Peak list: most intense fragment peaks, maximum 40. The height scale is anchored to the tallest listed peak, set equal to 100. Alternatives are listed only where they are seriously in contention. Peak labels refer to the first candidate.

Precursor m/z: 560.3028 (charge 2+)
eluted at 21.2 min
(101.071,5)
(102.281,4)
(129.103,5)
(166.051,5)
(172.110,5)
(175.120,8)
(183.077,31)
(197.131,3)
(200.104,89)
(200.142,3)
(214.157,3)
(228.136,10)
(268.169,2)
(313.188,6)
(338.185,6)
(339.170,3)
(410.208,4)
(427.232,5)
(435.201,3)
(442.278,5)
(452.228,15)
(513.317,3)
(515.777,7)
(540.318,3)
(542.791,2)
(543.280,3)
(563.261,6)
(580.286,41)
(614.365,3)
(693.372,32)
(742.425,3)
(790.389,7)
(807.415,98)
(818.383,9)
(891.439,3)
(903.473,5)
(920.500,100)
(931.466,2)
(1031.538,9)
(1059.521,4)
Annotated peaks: 175.12 y1 +R, 338.19 y2 +Y, 452.23 y3 +N, 580.29 y4 +Q, 693.37 y5 +I, 807.42 y6 +N, 920.50 y7 +I, 200.10 b2 +AQ, 313.19 b3 +I, 427.23 b4 +N, 540.32 b5 +I, 435.20 y3-NH3, 563.26 y4-NH3, 790.39 y6-NH3, 903.47 y7-NH3, 1031.54 y8-NH3, 183.08 b2-NH3, 410.21 b4-NH3, 172.11 a2, 200.14 IN-CO internal, 228.14 IN internal, 101.07 imm Q
Matches: {"AQINIQNYR": "very high"}
Modified residues: none
Precursor error: +7.0 ppm
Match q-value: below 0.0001
Source protein: Branched-chain amino acid ABC transporter substrate-binding protein (C3Y92_07870, A0A4P6HMG3)
Position in protein: 301-309
Neutral mass: 1118.591 Da
Order taken from the database: A1-Q2

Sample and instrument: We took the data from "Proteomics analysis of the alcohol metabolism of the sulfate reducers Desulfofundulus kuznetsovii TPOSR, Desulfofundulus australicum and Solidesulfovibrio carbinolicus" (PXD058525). Sample conditions: material: cells; genotype: wild type; treatment: electron donor: methanol; dose: 20 mM; medium: sulfate basal medium with cobalt and vitamin B12; time: mid-exponential phase. Digest: trypsin. MS instrument: Orbitrap Exploris 480 | fragmentation: HCD.